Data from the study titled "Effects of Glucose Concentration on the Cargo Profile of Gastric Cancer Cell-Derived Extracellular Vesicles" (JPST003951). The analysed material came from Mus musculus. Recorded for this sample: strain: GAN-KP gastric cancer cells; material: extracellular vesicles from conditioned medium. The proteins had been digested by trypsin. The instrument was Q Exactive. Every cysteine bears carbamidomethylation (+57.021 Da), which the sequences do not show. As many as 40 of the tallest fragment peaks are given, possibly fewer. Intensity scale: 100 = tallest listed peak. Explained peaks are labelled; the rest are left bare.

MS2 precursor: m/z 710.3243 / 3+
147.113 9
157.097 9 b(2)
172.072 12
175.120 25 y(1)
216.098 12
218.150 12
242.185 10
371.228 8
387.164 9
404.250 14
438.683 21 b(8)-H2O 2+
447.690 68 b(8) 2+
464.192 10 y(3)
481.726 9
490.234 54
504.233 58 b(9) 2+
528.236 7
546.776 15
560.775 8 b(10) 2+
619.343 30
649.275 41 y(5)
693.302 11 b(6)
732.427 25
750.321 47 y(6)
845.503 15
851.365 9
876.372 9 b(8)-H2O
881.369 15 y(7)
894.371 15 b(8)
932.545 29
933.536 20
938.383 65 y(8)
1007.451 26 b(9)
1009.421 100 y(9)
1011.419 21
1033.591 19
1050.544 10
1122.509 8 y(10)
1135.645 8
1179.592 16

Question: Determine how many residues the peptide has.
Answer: 19 amino acid residues.

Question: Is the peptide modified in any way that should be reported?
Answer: No, none.

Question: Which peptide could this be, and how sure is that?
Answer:
1) GVMMHHSNLIAGMTGQCER: confident